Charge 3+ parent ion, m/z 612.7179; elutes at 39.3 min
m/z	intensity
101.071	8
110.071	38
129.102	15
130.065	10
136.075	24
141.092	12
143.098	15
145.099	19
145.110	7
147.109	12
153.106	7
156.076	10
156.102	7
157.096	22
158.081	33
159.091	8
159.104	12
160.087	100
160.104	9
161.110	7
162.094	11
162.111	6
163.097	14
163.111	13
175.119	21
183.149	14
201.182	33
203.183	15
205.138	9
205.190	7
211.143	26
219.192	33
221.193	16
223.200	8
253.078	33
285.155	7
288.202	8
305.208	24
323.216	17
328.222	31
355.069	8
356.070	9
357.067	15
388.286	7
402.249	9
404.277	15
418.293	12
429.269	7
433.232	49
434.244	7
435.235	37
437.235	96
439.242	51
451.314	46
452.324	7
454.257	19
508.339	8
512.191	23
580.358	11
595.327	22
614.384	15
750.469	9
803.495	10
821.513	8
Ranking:
1. K(itraq8)LEQIVAGLEK(itraq8) [60%]
2. anything else [40%]
Matched peaks:
101.071	immonium Q
402.249	b4++
451.314	y1
580.358	y2
750.469	y4
803.495	b4
821.513	y5

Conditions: The sample derives from Penaeus vannamei. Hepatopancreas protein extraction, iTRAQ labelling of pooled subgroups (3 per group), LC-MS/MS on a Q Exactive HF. Recorded for this sample: material: hepatopancreas; treatment: white spot syndrome virus infection; time: 12 h post infection. The proteins underwent trypsin digestion. Which instrument? Q Exactive HF.